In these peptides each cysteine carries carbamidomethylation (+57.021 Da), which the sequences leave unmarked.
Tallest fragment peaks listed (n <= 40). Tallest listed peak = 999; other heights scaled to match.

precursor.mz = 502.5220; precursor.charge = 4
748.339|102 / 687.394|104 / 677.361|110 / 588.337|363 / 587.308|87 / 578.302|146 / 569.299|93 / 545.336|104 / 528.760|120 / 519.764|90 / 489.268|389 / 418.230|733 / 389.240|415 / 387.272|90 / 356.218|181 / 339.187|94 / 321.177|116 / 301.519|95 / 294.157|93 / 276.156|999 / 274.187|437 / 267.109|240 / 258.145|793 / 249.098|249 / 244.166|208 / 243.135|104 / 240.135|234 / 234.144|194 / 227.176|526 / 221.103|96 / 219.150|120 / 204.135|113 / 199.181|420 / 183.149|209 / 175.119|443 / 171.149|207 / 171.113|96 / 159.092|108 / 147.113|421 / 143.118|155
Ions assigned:
m/z 147.113: y(1)
m/z 234.144: y(2)
m/z 321.177: y(3)
m/z 418.230: y(4)
m/z 489.268: y(5)
m/z 588.337: y(6)
m/z 267.109: b(2)
m/z 587.308: b(11)++
m/z 249.098: b(2)-H2O
m/z 528.760: b(10)-H2O++
m/z 578.302: b(11)-H2O++
Peptide matches: {"EHAEKHGLATVFVVAPSSK": "99%"}
Calculated monoisotopic mass: 2006.0585 Da
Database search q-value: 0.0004
Protein: Tryptophan synthase alpha chain (trpA, A0ABY6I5R6)
Precursor neutral mass: 2006.059 Da
Order not shown by the fragments: E1-H2, A3-V11, F12-V13

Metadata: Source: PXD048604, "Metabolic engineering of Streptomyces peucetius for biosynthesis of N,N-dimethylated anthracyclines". Biological source: Streptomyces peucetius subsp. caesius. Digested with trypsin. The measurements used Q Exactive HF as the mass spectrometer and HCD for fragmentation.